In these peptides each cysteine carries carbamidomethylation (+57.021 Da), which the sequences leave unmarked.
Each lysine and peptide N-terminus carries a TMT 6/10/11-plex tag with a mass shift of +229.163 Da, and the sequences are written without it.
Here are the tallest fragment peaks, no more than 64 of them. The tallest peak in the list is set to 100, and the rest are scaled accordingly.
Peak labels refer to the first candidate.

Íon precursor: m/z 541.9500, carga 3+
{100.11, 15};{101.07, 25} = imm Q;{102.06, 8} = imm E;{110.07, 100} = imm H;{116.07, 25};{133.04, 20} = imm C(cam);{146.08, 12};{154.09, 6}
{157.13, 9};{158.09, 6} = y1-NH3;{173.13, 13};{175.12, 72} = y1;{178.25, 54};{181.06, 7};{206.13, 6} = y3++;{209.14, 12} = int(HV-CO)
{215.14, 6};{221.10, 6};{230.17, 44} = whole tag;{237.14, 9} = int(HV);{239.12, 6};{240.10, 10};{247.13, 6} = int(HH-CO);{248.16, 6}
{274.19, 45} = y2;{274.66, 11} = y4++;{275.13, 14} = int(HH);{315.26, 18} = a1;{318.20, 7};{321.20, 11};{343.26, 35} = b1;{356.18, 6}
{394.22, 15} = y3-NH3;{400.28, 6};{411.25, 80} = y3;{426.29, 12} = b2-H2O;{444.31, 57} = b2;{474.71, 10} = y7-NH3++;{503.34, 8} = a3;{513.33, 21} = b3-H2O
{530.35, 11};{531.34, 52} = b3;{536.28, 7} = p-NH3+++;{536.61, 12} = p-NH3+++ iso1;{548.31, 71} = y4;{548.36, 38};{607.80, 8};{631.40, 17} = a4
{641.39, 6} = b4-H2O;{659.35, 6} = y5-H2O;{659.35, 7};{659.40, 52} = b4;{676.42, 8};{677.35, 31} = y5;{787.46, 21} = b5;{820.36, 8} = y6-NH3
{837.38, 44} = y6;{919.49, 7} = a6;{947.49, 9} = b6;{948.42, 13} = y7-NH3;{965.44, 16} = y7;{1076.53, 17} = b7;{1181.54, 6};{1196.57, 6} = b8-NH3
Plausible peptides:
1. ITSQQCEHHVR 99%
Modifications: only the fixed ones | Chemical formula: C64[13C]4H111N22[15N]O21S | Monoisotopic mass: 1622.8150 Da | Explained intensity: 78% | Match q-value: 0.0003 | Taxon: Desulfitobacterium hafniense | Termini: one end was not made by the enzyme | Order not fixed by the main ion series: none

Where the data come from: The specimen is from Desulfitobacterium hafniense DCB-2. Conditions of this sample: strain: DCB-2; material: cells; extract: OFF-Gel peptide fraction; fraction: 10. For digestion, trypsin was used. Mass spectrometer Orbitrap Fusion Lumos, fragmentation HCD.